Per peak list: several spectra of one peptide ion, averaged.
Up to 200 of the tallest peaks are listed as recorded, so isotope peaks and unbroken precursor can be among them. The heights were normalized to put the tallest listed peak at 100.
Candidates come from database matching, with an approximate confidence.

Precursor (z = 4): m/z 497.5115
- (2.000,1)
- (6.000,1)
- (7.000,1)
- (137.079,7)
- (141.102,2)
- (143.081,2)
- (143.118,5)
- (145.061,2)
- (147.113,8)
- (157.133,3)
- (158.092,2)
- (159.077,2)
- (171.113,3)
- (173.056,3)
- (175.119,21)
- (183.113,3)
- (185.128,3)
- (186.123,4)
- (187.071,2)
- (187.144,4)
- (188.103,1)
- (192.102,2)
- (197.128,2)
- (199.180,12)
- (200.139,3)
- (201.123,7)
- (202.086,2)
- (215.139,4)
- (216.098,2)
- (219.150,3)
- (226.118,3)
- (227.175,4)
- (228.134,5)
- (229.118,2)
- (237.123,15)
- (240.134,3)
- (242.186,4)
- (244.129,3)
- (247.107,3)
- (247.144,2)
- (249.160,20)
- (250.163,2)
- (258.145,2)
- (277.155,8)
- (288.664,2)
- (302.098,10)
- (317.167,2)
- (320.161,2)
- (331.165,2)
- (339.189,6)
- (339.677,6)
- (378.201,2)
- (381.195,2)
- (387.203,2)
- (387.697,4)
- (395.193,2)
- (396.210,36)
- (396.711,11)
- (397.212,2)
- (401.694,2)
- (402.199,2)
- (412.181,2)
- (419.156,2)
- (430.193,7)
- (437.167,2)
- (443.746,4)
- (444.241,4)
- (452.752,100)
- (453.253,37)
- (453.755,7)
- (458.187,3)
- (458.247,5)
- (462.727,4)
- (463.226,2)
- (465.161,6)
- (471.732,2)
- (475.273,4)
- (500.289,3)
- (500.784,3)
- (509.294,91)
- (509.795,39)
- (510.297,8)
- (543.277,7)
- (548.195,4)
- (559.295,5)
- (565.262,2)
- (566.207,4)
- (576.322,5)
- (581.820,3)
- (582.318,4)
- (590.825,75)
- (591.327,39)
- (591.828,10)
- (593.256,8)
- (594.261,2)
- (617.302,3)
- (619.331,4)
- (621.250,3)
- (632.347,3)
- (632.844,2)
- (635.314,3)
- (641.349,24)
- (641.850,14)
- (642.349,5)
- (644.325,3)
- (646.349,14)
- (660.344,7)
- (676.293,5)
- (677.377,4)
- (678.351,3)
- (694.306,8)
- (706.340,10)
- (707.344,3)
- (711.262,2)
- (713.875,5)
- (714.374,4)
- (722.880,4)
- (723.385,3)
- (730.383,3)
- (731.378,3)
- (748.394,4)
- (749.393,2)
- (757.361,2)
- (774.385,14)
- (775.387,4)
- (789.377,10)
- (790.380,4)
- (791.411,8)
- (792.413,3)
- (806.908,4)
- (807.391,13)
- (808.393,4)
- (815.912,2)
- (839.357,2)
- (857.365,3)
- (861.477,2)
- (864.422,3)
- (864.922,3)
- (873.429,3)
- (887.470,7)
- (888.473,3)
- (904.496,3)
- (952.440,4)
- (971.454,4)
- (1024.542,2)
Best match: IKN(+0.98)GEYTYIINTTSGRR 99%
Theoretical neutral mass: 1986.0171 Da
Explained intensity: 79%
Backbone bonds with an ion: 12 of 16
Taxon: Escherichia coli
Residues whose order the peaks leave open: I1-K2, G4-E5, S14-R16
What each peak is:
int(SG): 145.061
y1-NH3: 158.092
int(GE-CO): 159.077
int(N(+0.98)G): 173.056
y1: 175.119
int(GE): 187.071
int(NT-CO): 188.103
int(II-CO): 199.180
int(IN-CO): 200.139
int(NT): 216.098
int(II): 227.175
int(IN): 228.134
b2: 242.186
int(KN(+0.98)): 244.129
int(YI-CO): 249.160
int(YI-CO) isotope: 250.163
int(YI): 277.155
y5 2+: 288.664
int(N(+0.98)GE): 302.098
y6 2+: 339.189
int(TYI): 378.201
y7-H2O 2+: 387.203
y7-NH3 2+: 387.697
b7-H2O 2+: 395.193
y7 2+: 396.210
y7 2+ isotope: 396.711
y7 2+ 2nd isotope: 397.212
int(KN(+0.98)GE): 430.193
y8-H2O 2+: 443.746
y8-NH3 2+: 444.241
y8 2+: 452.752
y8 2+ isotope: 453.253
y8 2+ 2nd isotope: 453.755
y4-NH3: 458.247
int(N(+0.98)GEY): 465.161
y4: 475.273
y9-H2O 2+: 500.289
y9-NH3 2+: 500.784
y9 2+: 509.294
y9 2+ isotope: 509.795
y9 2+ 2nd isotope: 510.297
b5: 543.277
y5-NH3: 559.295
y5: 576.322
y10-H2O 2+: 581.820
y10-NH3 2+: 582.318
y10 2+: 590.825
y10 2+ isotope: 591.327
y10 2+ 2nd isotope: 591.828
y11-H2O 2+: 632.347
y11-H2O 2+ isotope: 632.844
y11 2+: 641.349
y11 2+ isotope: 641.850
y11 2+ 2nd isotope: 642.349
y6-NH3: 660.344
a6: 678.351
b6: 706.340
b6 isotope: 707.344
y12-H2O 2+: 713.875
y12-H2O 2+ isotope: 714.374
y12 2+: 722.880
y12 2+ isotope: 723.385
y7-NH3: 774.385
y7-NH3 isotope: 775.387
b7-H2O: 789.377
b7-H2O isotope: 790.380
y7: 791.411
y7 isotope: 792.413
y14-H2O 2+: 806.908
b7: 807.391
b7 isotope: 808.393
y14 2+: 815.912
y15-H2O 2+: 864.422
y15-H2O 2+ isotope: 864.922
y15 2+: 873.429
y8-NH3: 887.470
y8-NH3 isotope: 888.473
y8: 904.496
b8-H2O: 952.440

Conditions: The sample was obtained from Escherichia coli. Spectra were acquired by HCD fragmentation.